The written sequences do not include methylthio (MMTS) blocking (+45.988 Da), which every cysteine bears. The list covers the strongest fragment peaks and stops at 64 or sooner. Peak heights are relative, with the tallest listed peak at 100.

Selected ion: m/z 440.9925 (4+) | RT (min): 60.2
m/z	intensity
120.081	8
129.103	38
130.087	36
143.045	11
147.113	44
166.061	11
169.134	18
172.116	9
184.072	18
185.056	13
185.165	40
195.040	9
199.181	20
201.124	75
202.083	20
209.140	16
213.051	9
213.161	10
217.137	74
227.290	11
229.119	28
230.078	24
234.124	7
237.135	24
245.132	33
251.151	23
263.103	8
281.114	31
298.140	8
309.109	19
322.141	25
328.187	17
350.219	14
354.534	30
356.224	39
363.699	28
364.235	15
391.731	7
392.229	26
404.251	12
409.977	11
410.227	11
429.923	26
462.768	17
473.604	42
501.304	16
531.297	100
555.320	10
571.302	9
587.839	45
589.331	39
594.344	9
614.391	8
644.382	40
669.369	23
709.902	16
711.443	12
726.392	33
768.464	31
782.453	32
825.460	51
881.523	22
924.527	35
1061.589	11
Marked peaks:
147.113: y_1
404.251: y_4
589.331: y_6
726.392: y_7
363.699: y_7 2+
825.460: y_8
924.527: y_9
462.768: y_9 2+
1061.589: y_10
531.297: y_10 2+
354.534: y_10 3+
587.839: y_11 2+
392.229: y_11 3+
644.382: y_12 2+
429.923: y_12 3+
709.902: y_13 2+
473.604: y_13 3+
230.078: b_2
129.103: y_1-H2O
130.087: y_1-NH3
213.051: b_2-NH3
202.083: a_2
201.124: int(SI)
209.140: int(HV-CO)
217.137: int(IM-CO)
229.119: int(DI)
237.135: int(HV)
245.132: int(IM)
251.151: int(IH)
350.219: int(IHV)
364.235: int(LIH)
Putative IDs:
1. NDIMLIHVVHGQGSIK (near certain, 99%)
Molecular formula: C77H129N23O22S | Intensity explained: 66% | Measured neutral mass: 1759.941 Da | Order taken from the database: N1-D2, G11-Q12, G13-I15

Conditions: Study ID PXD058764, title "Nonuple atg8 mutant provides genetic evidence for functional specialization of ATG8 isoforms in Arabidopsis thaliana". The sample analysed here came from Arabidopsis thaliana. The study tests whether the nine ATG8 isoforms of Arabidopsis thaliana have specialised functions, using a nonuple atg8 mutant complemented with single isoforms. Proximity labelling proteomics (TurboID fused to ATG8A or ATG8H, with TurboID alone as control) in seedlings under nitrogen starvation or control medium identifies isoform-specific interactors. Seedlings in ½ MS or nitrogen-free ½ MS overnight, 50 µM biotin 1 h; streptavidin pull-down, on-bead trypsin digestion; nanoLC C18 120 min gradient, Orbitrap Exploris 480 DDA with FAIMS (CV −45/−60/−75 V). The sample: strain: Col-0; material: seedlings, 7-day-old; extract: streptavidin pull-down of biotinylated proteins, on-bead trypsin digest. Protein cleavage by trypsin. Data were collected with HCD fragmentation on Orbitrap Exploris 480.